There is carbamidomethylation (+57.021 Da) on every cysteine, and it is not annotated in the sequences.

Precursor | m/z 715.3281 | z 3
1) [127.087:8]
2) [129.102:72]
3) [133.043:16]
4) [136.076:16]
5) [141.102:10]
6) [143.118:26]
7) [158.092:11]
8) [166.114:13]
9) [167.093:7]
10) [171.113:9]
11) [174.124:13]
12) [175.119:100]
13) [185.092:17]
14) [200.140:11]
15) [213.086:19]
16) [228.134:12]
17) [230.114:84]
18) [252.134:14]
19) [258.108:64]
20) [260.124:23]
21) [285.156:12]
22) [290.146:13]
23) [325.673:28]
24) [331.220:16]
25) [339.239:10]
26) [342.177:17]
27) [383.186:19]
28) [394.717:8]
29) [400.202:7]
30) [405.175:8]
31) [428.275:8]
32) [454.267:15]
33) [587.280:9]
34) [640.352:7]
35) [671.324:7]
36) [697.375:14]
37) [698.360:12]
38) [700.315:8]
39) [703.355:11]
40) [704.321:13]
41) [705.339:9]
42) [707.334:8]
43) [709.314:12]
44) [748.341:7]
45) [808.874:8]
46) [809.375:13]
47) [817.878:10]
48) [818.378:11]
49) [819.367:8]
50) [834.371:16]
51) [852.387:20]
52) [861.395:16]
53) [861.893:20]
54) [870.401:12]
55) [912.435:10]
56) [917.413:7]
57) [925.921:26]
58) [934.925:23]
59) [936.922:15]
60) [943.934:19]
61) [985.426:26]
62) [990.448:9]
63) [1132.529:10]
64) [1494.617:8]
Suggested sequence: not identified
Precursor neutral mass: 2142.962 Da

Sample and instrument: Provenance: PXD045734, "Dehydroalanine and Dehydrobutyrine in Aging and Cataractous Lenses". This sample is of Homo sapiens origin. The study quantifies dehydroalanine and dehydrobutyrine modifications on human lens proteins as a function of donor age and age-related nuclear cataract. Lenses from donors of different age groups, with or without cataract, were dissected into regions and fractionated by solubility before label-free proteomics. Conditions of this sample: material: lens fiber cells; extract: urea-insoluble fraction; lens region: outer nucleus. Peptides were produced with trypsin as the protease. How were the spectra acquired? On Q Exactive, using HCD.